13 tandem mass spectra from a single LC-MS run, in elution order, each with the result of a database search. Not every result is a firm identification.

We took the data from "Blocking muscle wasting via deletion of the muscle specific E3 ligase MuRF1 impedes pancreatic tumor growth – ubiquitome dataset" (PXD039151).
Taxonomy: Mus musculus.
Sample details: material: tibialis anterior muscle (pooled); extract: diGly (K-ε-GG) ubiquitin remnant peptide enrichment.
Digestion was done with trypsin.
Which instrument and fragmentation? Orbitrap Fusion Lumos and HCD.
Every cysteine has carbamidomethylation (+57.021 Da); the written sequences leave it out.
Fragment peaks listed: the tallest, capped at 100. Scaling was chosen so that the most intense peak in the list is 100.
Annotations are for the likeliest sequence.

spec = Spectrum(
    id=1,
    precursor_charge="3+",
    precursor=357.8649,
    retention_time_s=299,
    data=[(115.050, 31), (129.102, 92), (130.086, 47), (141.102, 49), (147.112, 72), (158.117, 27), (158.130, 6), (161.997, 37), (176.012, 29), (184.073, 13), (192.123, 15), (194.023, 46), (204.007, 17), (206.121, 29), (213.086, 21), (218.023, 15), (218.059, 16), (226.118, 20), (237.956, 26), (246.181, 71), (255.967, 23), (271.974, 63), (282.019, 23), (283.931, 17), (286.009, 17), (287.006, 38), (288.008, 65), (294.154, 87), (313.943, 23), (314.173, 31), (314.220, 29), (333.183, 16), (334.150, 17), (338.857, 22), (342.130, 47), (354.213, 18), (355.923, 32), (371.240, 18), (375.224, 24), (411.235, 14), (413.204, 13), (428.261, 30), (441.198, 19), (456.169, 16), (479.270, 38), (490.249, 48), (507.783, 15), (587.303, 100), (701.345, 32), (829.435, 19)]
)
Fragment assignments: 147.112 [y1]; 246.181 [y2]; 375.224 [y3]; 490.249 [y4]; 587.303 [y5]; 294.154 [y5^2+]; 701.345 [y6]; 829.435 [y7]; 371.240 [b2]; 129.102 [y1-H2O]; 130.086 [y1-NH3]; 354.213 [b2-NH3]; 342.130 [internal-PDE]; 441.198 [internal-PDEV]; 456.169 [internal-NPDE]
Proposed peptides:
1. K[GG]KNPDEVK [0.70]
2. KK[GG]NPDEVK [0.25]

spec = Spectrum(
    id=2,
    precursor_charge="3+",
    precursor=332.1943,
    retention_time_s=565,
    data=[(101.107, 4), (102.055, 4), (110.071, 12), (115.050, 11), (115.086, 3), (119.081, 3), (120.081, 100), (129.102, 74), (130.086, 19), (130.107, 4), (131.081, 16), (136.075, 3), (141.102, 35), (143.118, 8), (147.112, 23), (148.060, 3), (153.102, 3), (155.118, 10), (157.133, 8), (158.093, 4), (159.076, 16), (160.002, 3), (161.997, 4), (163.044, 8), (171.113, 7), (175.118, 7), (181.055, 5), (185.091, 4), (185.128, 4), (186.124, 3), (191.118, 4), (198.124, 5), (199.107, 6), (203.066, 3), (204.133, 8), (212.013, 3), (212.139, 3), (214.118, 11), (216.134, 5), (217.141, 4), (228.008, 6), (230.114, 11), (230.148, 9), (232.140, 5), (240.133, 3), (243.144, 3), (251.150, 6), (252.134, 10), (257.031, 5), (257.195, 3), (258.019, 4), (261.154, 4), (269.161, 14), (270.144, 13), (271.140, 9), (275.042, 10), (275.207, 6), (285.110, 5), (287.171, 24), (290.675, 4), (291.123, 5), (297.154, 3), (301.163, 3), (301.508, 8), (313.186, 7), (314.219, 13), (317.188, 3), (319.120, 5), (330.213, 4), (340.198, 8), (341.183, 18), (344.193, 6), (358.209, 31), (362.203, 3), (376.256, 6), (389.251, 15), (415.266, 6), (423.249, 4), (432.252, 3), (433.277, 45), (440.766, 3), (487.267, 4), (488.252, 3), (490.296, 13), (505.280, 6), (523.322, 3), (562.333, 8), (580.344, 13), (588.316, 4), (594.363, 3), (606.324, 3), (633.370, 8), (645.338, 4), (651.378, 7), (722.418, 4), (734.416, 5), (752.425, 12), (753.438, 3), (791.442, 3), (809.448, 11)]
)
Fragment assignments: 147.112 [y1]; 389.251 [y2]; 490.296 [y3]; 216.134 [b2]; 287.171 [b3]; 358.209 [b4]; 505.280 [b5]; 606.324 [b6]; 129.102 [y1-H2O]; 130.086 [y1-NH3]; 198.124 [b2-H2O]; 199.107 [b2-NH3]; 269.161 [b3-H2O]; 270.144 [b3-NH3]; 340.198 [b4-H2O]; 341.183 [b4-NH3]; 487.267 [b5-H2O]; 488.252 [b5-NH3]; 588.316 [b6-H2O]; 101.107 [a1]; 330.213 [a4]; 230.114 [internal-SAA]; 120.081 [imm(F)]; 130.107 [y1-H2O isotope]
Proposed peptides:
1. KSAAFTK[GG]K [0.98]

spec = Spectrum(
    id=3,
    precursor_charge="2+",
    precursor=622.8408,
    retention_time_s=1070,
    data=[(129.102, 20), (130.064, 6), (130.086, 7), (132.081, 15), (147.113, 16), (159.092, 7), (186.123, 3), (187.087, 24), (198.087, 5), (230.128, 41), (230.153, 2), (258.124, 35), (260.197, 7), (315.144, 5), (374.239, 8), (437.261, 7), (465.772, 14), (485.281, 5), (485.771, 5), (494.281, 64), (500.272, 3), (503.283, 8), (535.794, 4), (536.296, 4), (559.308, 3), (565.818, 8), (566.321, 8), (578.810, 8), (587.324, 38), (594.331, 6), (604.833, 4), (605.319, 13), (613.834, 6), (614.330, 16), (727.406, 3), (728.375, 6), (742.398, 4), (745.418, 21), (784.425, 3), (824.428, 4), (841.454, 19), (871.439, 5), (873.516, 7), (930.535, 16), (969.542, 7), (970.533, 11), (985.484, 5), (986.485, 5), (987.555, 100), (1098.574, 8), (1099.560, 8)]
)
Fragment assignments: 147.113 [y1]; 260.197 [y2]; 374.239 [y3]; 503.283 [y4]; 745.418 [y5]; 873.516 [y6]; 437.261 [y6^2+]; 930.535 [y7]; 465.772 [y7^2+]; 987.555 [y8]; 494.281 [y8^2+]; 587.324 [y9^2+]; 258.124 [b2]; 315.144 [b3]; 742.398 [b6]; 871.439 [b7]; 985.484 [b8]; 1098.574 [b9]; 129.102 [y1-H2O]; 130.086 [y1-NH3]; 727.406 [y5-H2O]; 969.542 [y8-H2O]; 970.533 [y8-NH3]; 485.771 [y8-NH3^2+]; 578.810 [y9-NH3^2+]; 230.128 [a2]; 613.834 [prec-H2O^2+]; 614.330 [prec-NH3^2+]; 186.123 [internal-GK]; 485.281 [internal-GGKK[GG]]; 159.092 [imm(W)]; 986.485 [b8 isotope]
Proposed peptides:
1. AWGGKK[GG]ENLK [0.99]

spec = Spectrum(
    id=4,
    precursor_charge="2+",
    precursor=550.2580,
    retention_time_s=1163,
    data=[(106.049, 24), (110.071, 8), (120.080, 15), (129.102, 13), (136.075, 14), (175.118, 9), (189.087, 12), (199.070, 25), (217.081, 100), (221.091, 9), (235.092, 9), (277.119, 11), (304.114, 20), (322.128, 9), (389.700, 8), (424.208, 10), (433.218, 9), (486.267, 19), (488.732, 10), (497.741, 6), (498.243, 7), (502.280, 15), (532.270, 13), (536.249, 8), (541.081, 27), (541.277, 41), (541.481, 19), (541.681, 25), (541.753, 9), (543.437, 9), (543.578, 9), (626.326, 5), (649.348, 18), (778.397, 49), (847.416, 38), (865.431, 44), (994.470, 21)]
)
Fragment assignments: 106.049 [y1]; 235.092 [y2]; 322.128 [y3]; 502.280 [b3]; 649.348 [b4]; 778.397 [b5]; 389.700 [b5^2+]; 865.431 [b6]; 433.218 [b6^2+]; 994.470 [b7]; 497.741 [b7^2+]; 217.081 [y2-H2O]; 304.114 [y3-H2O]; 847.416 [b6-H2O]; 424.208 [b6-H2O^2+]; 488.732 [b7-H2O^2+]; 541.753 [prec-NH3^2+]; 277.119 [internal-FE]; 120.080 [imm(F)]; 498.243 [b7^2+ isotope]
Proposed peptides:
1. KK[GG]MFESES [0.95]

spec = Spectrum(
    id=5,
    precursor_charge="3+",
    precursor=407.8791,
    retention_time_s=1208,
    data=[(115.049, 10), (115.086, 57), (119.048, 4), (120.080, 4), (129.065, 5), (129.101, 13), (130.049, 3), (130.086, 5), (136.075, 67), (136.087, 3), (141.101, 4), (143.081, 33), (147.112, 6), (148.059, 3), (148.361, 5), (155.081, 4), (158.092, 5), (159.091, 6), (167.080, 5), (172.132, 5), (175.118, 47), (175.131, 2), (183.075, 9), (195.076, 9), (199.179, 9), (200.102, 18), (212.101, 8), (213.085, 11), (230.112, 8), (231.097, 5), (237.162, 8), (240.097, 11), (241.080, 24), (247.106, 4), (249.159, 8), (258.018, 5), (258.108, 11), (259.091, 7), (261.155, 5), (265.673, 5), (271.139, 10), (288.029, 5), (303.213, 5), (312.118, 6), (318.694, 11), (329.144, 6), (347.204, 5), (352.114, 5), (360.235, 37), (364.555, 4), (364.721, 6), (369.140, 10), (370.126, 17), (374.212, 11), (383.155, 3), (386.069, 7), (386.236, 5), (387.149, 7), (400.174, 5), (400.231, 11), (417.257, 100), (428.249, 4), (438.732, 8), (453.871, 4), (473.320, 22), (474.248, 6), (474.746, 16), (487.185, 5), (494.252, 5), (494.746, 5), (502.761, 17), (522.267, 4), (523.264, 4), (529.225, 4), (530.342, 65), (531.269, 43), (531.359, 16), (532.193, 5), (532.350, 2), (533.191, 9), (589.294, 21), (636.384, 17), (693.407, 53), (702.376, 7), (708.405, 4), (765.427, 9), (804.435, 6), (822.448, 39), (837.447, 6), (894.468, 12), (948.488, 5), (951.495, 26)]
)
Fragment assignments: 175.118 [y1]; 417.257 [y2]; 530.342 [y3]; 265.673 [y3^2+]; 693.407 [y4]; 347.204 [y4^2+]; 822.448 [y5]; 951.495 [y6]; 143.081 [b2]; 271.139 [b3]; 529.225 [b5]; 158.092 [y1-NH3]; 400.231 [y2-NH3]; 804.435 [y5-H2O]; 531.269 [y7-H2O^2+]; 383.155 [b4-NH3]; 115.086 [a2]; 200.102 [internal-AQ]; 230.112 [internal-QE-CO]; 231.097 [internal-EE-CO]; 240.097 [internal-QE-H2O]; 241.080 [internal-EE-H2O]; 258.108 [internal-QE]; 259.091 [internal-EE]; 329.144 [internal-AQE]; 369.140 [internal-QEE-H2O]; 387.149 [internal-QEE]; 136.075 [imm(Y)]
Proposed peptides:
1. AAQEEYIK[GG]R [0.99]

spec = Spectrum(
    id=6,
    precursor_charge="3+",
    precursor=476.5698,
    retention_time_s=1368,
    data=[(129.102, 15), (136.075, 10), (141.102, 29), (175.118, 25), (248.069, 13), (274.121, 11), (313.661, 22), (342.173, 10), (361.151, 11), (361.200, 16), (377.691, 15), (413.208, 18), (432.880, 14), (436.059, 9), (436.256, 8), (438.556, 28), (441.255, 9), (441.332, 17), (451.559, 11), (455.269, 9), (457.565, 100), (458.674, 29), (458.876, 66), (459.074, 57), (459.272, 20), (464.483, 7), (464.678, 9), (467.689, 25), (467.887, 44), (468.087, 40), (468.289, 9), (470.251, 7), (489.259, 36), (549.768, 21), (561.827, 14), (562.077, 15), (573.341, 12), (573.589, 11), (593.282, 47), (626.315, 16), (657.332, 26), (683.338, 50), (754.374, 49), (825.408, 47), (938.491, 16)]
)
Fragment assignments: 175.118 [y1]; 361.200 [y2]; 489.259 [y3]; 626.315 [y4]; 313.661 [y4^2+]; 683.338 [y5]; 342.173 [y5^2+]; 754.374 [y6]; 377.691 [y6^2+]; 825.408 [y7]; 413.208 [y7^2+]; 938.491 [y8]; 549.768 [y9^2+]; 593.282 [y10^2+]
Proposed peptides:
1. K[GG]SCLAAGHQWR [0.99]

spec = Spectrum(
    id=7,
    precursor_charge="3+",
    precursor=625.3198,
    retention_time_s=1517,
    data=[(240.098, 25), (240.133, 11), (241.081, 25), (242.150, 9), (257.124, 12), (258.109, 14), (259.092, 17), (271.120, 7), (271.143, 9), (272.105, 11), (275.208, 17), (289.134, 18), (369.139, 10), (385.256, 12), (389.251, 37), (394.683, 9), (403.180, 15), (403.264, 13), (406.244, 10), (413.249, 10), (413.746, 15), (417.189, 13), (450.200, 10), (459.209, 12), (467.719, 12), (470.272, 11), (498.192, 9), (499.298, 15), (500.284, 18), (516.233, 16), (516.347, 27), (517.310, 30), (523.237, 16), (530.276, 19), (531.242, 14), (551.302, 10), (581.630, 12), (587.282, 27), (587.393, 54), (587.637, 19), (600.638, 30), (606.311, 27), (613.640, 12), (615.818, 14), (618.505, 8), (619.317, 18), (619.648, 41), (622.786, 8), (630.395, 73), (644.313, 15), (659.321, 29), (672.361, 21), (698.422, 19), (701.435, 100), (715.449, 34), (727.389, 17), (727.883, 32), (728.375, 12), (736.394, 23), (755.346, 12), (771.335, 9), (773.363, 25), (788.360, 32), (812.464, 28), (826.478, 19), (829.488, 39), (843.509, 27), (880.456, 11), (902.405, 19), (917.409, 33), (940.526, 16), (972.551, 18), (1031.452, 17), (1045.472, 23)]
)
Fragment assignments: 389.251 [y2]; 517.310 [y3]; 630.395 [y4]; 701.435 [y5]; 829.488 [y6]; 289.134 [b2]; 417.189 [b3]; 530.276 [b4]; 659.321 [b5]; 788.360 [b6]; 394.683 [b6^2+]; 917.409 [b7]; 459.209 [b7^2+]; 1045.472 [b8]; 523.237 [b8^2+]; 622.786 [b10^2+]; 499.298 [y3-H2O]; 500.284 [y3-NH3]; 812.464 [y6-NH3]; 940.526 [y7-NH3]; 271.120 [b2-H2O]; 272.105 [b2-NH3]; 257.124 [b4-NH3^2+]; 771.335 [b6-NH3]; 450.200 [b7-H2O^2+]; 619.317 [prec-H2O^3+]; 619.648 [prec-NH3^3+]; 240.098 [internal-EQ-H2O]; 241.081 [internal-EE-H2O]; 242.150 [internal-QL]; 258.109 [internal-EQ]; 259.092 [internal-EE]
Proposed peptides:
1. CKQLEEEQQALQK[GG]K [0.98]

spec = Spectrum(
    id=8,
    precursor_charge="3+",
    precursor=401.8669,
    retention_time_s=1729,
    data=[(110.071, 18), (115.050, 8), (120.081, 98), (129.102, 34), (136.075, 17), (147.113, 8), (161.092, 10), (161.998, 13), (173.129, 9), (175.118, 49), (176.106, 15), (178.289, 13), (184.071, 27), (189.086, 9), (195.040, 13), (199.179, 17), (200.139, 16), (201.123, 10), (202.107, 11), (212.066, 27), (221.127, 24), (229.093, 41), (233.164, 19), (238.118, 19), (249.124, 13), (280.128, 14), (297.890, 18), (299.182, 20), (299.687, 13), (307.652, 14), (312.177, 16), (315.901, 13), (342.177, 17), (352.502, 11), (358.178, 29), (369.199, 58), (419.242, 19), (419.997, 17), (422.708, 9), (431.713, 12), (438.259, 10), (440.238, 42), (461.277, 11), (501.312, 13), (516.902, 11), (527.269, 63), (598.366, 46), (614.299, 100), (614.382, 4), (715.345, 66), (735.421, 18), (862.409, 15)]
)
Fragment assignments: 175.118 [y1]; 312.177 [y2]; 369.199 [y3]; 440.238 [y4]; 527.269 [y5]; 614.299 [y6]; 307.652 [y6^2+]; 715.345 [y7]; 358.178 [y7^2+]; 862.409 [y8]; 431.713 [y8^2+]; 229.093 [b2]; 342.177 [b3]; 422.708 [y8-H2O^2+]; 212.066 [b2-NH3]; 161.092 [internal-TS-CO]; 189.086 [internal-TS]; 221.127 [internal-FT-CO]; 249.124 [internal-FT]; 110.071 [imm(H)]; 120.081 [imm(F)]
Proposed peptides:
1. NNLFTSSAGHR [0.99]

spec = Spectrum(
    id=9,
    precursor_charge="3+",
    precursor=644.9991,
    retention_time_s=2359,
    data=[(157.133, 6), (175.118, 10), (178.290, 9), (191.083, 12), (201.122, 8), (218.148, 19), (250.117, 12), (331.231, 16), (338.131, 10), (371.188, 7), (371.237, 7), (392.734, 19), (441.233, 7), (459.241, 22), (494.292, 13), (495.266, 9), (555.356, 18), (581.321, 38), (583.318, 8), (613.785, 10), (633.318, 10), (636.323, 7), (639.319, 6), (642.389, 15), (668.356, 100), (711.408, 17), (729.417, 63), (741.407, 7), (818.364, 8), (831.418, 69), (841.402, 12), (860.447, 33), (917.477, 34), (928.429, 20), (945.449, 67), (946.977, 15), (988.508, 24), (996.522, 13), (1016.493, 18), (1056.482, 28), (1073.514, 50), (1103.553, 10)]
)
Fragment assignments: 218.148 [y2]; 331.231 [y3]; 494.292 [y4]; 581.321 [y5]; 668.356 [y6]; 831.418 [y7]; 945.449 [y8]; 1016.493 [y9]; 1073.514 [y10]; 371.237 [b2]; 555.356 [b4]; 642.389 [b5]; 729.417 [b6]; 860.447 [b7]; 917.477 [b8]; 459.241 [b8^2+]; 988.508 [b9]; 633.318 [b11^2+]; 201.122 [y2-NH3]; 928.429 [y8-NH3]; 1056.482 [y10-NH3]; 711.408 [b6-H2O]; 639.319 [prec-NH3^3+]; 338.131 [internal-YSS]
Proposed peptides:
1. KK[GG]ALSSMGANYSSYLAK [0.90]
2. K[GG]KALSSMGANYSSYLAK [0.05]

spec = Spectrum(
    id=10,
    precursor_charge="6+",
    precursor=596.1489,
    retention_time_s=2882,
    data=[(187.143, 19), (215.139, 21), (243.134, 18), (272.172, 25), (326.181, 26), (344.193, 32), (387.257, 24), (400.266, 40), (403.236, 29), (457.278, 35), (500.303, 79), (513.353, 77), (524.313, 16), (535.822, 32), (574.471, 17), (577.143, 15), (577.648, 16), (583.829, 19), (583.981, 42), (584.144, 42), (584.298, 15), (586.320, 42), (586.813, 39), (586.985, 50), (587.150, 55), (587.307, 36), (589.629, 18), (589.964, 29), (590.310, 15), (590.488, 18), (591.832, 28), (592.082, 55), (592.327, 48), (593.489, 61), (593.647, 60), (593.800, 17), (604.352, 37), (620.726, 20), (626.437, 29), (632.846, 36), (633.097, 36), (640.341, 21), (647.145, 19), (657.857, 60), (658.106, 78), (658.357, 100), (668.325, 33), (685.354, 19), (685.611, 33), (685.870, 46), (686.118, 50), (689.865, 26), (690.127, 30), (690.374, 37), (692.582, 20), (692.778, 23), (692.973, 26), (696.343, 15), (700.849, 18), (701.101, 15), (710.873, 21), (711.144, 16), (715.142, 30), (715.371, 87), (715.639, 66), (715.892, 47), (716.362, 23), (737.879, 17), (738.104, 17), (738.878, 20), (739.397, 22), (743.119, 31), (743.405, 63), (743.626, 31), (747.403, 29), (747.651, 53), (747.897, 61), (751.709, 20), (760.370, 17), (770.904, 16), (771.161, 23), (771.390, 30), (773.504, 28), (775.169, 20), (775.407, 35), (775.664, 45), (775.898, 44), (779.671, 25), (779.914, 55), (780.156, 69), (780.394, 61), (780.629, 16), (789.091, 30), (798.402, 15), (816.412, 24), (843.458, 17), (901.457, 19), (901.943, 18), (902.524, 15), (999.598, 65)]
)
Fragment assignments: 272.172 [y2]; 400.266 [y3]; 513.353 [y4]; 626.437 [y5]; 773.504 [y6]; 387.257 [y6^2+]; 999.598 [y8]; 500.303 [y8^2+]; 535.822 [y9^2+]; 604.352 [y10^2+]; 403.236 [y10^3+]; 524.313 [y13^3+]; 344.193 [b2]; 457.278 [b3]; 586.320 [b4]; 816.412 [b6]; 326.181 [b2-H2O]; 798.402 [b6-H2O]
Proposed peptides:
1. K[GG]TLEETQTYHGKLNEDHLLHAPEFIIKPR [0.99]

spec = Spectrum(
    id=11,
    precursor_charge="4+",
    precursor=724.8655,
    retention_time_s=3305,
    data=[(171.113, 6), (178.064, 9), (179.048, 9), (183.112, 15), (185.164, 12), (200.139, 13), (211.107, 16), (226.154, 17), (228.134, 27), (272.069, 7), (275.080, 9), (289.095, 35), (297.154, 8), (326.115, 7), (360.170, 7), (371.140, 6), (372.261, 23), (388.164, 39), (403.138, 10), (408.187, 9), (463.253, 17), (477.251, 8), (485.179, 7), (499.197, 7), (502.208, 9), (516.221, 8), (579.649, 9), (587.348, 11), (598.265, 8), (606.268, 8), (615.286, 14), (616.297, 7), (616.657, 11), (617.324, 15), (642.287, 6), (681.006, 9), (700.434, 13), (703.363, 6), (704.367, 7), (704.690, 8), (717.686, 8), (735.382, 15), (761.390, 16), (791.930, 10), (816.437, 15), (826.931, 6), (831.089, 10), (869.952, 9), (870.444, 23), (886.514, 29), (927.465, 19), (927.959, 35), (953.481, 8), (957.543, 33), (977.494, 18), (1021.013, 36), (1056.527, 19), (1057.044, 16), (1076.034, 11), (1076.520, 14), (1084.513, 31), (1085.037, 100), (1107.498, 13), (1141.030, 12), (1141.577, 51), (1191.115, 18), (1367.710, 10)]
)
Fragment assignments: 953.481 [y8]; 477.251 [y8^2+]; 1085.037 [y19^2+]; 1141.577 [y20^2+]; 171.113 [b2]; 615.286 [b6]; 927.465 [b9]; 1056.527 [b10]; 1076.034 [y19-H2O^2+]; 1076.520 [y19-NH3^2+]; 598.265 [b6-NH3]
Proposed peptides:
1. VAAQNMLAQEAEINTVPYLWTAMFGK [0.45]
2. something unlisted [0.55]

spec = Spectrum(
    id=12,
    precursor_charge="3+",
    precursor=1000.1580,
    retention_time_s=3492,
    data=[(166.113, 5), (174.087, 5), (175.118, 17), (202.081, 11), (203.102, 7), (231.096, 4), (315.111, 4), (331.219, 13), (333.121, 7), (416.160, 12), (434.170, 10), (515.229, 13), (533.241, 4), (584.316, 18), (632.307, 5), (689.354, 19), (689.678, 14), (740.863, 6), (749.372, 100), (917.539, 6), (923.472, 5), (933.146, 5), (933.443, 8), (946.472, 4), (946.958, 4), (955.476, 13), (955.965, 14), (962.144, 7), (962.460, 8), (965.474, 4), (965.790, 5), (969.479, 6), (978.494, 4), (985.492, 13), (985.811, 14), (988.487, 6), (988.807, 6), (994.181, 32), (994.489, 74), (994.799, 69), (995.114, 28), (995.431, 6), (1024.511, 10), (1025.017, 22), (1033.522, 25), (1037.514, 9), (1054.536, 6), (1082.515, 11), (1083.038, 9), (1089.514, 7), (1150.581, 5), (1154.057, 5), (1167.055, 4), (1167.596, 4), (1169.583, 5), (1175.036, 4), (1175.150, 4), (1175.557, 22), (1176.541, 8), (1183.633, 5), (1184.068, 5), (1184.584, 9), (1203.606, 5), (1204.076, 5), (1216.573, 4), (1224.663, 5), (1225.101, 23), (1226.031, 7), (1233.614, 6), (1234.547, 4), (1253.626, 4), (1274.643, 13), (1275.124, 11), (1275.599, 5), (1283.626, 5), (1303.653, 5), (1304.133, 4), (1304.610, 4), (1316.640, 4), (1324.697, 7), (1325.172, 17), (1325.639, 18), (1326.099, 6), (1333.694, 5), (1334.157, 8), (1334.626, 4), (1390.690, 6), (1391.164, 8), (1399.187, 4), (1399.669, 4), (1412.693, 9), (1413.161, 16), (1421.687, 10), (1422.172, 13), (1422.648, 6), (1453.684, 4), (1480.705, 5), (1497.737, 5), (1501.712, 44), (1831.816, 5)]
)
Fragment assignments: 175.118 [y1]; 331.219 [y2]; 166.113 [y2^2+]; 1054.536 [y8]; 584.316 [y9^2+]; 1497.737 [y13]; 749.372 [y13^2+]; 955.476 [y17^2+]; 1033.522 [y18^2+]; 1184.068 [y20^2+]; 1233.614 [y21^2+]; 1399.187 [y24^2+]; 962.144 [y25^3+]; 202.081 [b2]; 333.121 [b3]; 434.170 [b4]; 533.241 [b5]; 632.307 [b6]; 1089.514 [b9]; 1501.712 [b13]; 1831.816 [b17]; 1334.626 [b24^2+]; 1412.693 [b25^2+]; 923.472 [y7-NH3]; 1037.514 [y8-NH3]; 1150.581 [y9-NH3]; 1480.705 [y13-NH3]; 740.863 [y13-NH3^2+]; 946.472 [y17-H2O^2+]; 946.958 [y17-NH3^2+]; 1024.511 [y18-H2O^2+]; 1025.017 [y18-NH3^2+]; 1082.515 [y19-NH3^2+]; 1175.557 [y20-NH3^2+]; 1225.101 [y21-NH3^2+]; 1274.643 [y22-NH3^2+]; 1325.172 [y23-NH3^2+]; 1390.690 [y24-NH3^2+]; 315.111 [b3-H2O]; 416.160 [b4-H2O]; 515.229 [b5-H2O]; 1325.639 [b24-H2O^2+]; 1326.099 [b24-NH3^2+]; 174.087 [a2]; 994.489 [prec-NH3^3+]
Proposed peptides:
1. NSMTVVWDRPTVDGGSEINGYFLERR [0.90]

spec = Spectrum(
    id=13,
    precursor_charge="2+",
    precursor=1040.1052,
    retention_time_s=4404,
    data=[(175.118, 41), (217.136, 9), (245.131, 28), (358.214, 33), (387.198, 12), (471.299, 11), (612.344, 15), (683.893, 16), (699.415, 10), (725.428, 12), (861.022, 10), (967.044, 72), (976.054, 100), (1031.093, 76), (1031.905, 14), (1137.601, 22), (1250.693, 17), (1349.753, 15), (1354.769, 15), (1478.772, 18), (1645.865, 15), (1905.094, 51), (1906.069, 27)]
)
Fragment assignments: 175.118 [y1]; 387.198 [y3]; 612.344 [y5]; 725.428 [y6]; 683.893 [y12^2+]; 245.131 [b2]; 358.214 [b3]; 471.299 [b4]; 1354.769 [b12]; 1905.094 [b17]; 1137.601 [y10-NH3]; 1250.693 [y11-NH3]; 1349.753 [y12-NH3]; 1478.772 [y13-NH3]; 217.136 [a2]; 1031.093 [prec-H2O^2+]
Proposed peptides:
1. LMLLLEVISGERLPKPDR [0.90]